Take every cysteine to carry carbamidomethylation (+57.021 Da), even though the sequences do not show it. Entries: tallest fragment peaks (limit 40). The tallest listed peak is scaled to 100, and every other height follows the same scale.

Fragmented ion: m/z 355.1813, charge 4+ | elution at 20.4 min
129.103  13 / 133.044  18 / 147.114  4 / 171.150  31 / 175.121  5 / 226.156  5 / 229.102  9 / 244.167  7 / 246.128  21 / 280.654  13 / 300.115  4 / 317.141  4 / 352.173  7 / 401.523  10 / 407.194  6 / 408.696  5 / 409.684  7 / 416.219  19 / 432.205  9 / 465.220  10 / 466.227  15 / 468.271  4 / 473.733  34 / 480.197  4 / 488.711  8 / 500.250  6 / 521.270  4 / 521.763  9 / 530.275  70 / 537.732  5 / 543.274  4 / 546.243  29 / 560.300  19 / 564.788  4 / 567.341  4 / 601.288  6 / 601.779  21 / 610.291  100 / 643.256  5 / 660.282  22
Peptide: VVCLDRDCRPK (near certain)
Mods: only the fixed ones
Molecular formula: C57H100N20O18S2
Intensity explained: 70%
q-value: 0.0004
Protein match: Coatomer subunit alpha (LOC113495443, A0A7E5VNQ1)
Taxon: Trichoplusia ni
Assignments:
129.10,y1-H2O
133.04,imm(C(cam))
147.11,y1
171.15,a2
226.16,y2-H2O
244.17,y2
280.65,y4^2+
317.14,internal CR
407.19,y9^3+
416.22,y6^2+
465.22,y7-NH3^2+
473.73,y7^2+
500.25,internal LDRD
521.27,y8-H2O^2+
521.76,y8-NH3^2+
530.28,y8^2+
543.27,y4-NH3
560.30,y4
601.29,y9-H2O^2+
601.78,y9-NH3^2+
610.29,y9^2+

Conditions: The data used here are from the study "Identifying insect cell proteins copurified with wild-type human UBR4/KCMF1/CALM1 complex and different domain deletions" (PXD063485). Species: Trichoplusia ni. Recorded for this sample: strain: High Five cells; material: purified recombinant human UBR4/KCMF1/CALM1 complex with copurified insect proteins; extract: HisTrap affinity and size-exclusion purification. Proteins were subjected to digestion with trypsin. How were the spectra acquired? On Orbitrap Exploris 480, using HCD.